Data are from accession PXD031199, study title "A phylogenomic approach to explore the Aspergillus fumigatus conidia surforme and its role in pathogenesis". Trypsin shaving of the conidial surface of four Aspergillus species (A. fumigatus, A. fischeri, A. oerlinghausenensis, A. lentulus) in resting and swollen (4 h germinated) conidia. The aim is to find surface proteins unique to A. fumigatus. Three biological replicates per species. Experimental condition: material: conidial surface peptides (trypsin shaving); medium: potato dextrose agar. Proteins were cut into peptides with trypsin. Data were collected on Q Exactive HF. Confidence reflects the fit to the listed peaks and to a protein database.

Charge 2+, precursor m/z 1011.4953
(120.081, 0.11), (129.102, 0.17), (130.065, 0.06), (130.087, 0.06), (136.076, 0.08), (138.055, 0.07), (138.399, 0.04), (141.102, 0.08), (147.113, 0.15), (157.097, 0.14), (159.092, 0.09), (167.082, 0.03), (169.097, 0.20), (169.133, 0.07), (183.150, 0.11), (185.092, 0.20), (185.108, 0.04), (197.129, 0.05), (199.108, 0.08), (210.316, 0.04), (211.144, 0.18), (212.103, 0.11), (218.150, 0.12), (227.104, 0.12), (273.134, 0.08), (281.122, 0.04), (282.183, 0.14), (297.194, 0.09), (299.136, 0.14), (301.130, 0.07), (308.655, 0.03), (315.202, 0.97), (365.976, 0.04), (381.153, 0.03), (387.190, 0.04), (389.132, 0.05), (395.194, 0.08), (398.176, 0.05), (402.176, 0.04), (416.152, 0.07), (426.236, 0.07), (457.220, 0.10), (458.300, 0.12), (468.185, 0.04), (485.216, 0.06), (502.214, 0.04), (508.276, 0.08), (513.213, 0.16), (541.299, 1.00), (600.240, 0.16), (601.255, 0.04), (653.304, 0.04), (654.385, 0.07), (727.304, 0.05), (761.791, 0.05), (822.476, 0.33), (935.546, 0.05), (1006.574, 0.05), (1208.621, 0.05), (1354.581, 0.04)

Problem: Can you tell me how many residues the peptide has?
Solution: 19 residues in total.

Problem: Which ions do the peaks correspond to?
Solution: y1 +K 147.113 | y2 +A 218.150 | y3 +P 315.202 | y5 +PE 541.299 | y6 +I 654.385 | y8 +PA 822.476 | y9 +L 935.546 | b2 +SP 185.092 | b3 +N 299.136 | b4 +W 485.216 | b5 +D 600.240 | y1-H2O 129.102 | y1-NH3 130.087 | y3-H2O 297.194 | y4-H2O 426.236 | b2-H2O 167.082 | b3-H2O 281.122 | b4-NH3 468.185 | a2 157.097 | a4 457.220 | PA-CO internal 141.102 | PA internal 169.097 | LP-CO internal 183.150 | PE-CO internal 199.108 | LP internal 211.144 | PN internal 212.103 | PE internal 227.104 | NW-CO internal 273.134 | ALP internal 282.183 | NW internal 301.130 | SDAL internal 387.190 | DSDA internal 389.132 | PEPA internal 395.194 | PAIPE internal 508.276 | PNWD internal 513.213 | PNWDVD internal 727.304 | imm W 159.092

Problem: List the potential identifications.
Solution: SPNWDVDSDALPAIPEPAK (confidence 0.99)

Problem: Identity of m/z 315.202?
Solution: Peak m/z 315.202 -> y3: the last 3 residues (PAK), charge 1+.

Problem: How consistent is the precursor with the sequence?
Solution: The calculated value is m/z 1011.4944, and the resulting error is +0.9 ppm.

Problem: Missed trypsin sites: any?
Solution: No missed sites.

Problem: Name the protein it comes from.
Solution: 1,3-beta-glucanosyltransferase (ALT_4731, A0AAN4PIJ7, Aspergillus lentulus), residues 350 to 368 (other genes whose proteins hold it: 1).